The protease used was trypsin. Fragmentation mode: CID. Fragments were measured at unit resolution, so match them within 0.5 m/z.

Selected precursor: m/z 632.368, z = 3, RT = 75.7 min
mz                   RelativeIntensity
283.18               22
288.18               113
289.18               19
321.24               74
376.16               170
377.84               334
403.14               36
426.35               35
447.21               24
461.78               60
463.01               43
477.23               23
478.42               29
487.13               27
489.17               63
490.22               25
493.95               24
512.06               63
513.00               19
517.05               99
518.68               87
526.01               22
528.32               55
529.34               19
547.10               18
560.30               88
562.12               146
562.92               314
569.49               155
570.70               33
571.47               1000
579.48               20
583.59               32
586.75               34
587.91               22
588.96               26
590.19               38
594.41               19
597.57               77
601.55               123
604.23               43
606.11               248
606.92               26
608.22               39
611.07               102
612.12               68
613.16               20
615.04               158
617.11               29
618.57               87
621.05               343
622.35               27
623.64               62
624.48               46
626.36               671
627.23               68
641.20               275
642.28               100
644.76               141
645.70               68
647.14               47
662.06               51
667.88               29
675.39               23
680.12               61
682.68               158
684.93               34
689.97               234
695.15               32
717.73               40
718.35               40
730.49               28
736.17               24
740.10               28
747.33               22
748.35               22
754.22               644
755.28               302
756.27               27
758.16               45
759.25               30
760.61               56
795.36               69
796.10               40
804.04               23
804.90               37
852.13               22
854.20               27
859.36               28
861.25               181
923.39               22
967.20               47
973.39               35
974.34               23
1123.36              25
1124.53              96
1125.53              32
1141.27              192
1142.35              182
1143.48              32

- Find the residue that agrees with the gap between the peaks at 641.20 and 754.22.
  The gap is 113.02, which matches leucine or isoleucine (L/I), residue mass 113.08.

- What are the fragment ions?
  288.18 -> y2, 403.14 -> y3, 517.05 -> y4, 758.16 -> y6, 859.36 -> y7, 973.39 -> y8, 1141.27 -> y10, 571.47 -> y10^2, 641.20 -> b4, 754.22 -> b5, 377.84 -> b5^2, 518.68 -> b8^2, 569.49 -> b9^2, 689.97 -> b11^2, 861.25 -> b14^2, 562.12 -> y10-H2O^2, 560.30 -> b9-H2O^2, 626.36 -> parent-H2O^3, 642.28 -> b4+i, 755.28 -> b5+i, 974.34 -> y8+i

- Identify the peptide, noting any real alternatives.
  1) [TMT6plex]-AINLLPANTQINDIR | 99%